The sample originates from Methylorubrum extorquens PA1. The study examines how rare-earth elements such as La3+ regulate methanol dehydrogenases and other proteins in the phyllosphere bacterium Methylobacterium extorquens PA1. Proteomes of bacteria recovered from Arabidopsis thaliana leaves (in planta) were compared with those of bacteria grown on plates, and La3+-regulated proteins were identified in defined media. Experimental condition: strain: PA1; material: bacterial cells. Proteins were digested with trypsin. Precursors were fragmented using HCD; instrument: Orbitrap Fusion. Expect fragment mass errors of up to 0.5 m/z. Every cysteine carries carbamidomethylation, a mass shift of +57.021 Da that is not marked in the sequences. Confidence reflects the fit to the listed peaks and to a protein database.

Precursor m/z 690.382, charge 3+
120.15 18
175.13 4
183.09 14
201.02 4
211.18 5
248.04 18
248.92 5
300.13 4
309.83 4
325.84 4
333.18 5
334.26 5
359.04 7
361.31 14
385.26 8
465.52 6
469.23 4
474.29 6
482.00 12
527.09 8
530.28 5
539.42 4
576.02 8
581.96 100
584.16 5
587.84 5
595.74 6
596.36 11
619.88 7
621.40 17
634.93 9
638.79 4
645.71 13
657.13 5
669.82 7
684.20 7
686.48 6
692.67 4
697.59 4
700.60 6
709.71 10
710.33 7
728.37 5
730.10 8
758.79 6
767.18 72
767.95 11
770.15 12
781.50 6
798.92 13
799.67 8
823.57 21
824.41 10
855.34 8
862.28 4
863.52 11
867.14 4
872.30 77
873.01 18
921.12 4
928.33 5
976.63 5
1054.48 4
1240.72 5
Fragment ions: 120.15 imm(F), 175.13 y1, 248.04 b2, 333.18 a3, 361.31 b3, 385.26 y3, 474.29 b4, 770.15 y15++, 798.92 y16++, 855.34 y17++, 1240.72 y11
Top hit: (+43.01)-GFILGGAVAHQLSSGFVPIR, probability 0.90
Elemental formula: C95H149N27O25
Theoretical neutral mass: 2068.1218 Da
Explained intensity: 15%
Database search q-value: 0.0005
Protein: Adenine phosphoribosyltransferase (apt, A9W0A8)
Position in protein: 65-84
Residues the ladder does not order: G1-F2, G6-A9, H10-V17, P18-I19